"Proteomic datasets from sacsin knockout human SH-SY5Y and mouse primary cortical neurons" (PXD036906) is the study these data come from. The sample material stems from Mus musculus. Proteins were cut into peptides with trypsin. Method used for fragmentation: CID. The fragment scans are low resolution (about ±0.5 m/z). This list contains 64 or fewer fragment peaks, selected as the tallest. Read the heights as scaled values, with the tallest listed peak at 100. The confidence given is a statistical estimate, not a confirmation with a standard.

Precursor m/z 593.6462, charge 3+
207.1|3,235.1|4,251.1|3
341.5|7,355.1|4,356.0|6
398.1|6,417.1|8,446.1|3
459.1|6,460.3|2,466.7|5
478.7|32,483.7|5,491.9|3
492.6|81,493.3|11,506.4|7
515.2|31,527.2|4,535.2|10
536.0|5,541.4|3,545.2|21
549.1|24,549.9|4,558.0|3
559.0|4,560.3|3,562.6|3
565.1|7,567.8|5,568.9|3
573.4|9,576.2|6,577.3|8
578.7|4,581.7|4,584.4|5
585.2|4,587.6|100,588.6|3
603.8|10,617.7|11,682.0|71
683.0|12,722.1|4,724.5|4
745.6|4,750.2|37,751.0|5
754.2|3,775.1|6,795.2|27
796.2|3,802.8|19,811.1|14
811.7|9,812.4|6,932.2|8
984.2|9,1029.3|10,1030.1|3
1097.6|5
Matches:
1) (tmt)-TQQYPHLHQQNR	99%
PTMs: a TMT 6/10/11-plex tag on the N-terminus; Elemental formula: C74[13C]4H120N25[15N]O22; Explained intensity: 65%; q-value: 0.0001; From protein: Protein TANC2 (Tanc2, A2A690); Location: 1859-1870; Organism: Mus musculus; Neutral mass: 1777.917 Da; Order not shown by the fragments: T1-Q2, Q3-Y4
Ion assignments: 417.1 = y3, 459.1 = b2, 460.3 = b2 iso1, 466.7 = y7^2+, 492.6 = b6^2+, 515.2 = y8^2+, 545.2 = y4, 549.1 = b7^2+, 587.6 = prec-H2O^3+, 617.7 = b8^2+, 682.0 = y5 or b9^2+, 745.6 = b10^2+, 750.2 = b4, 751.0 = b4 iso1, 795.2 = y6, 796.2 = y6 iso1, 802.8 = b11^2+, 932.2 = y7, 984.2 = b6, 1029.3 = y8, 1030.1 = y8 iso1, 1097.6 = b7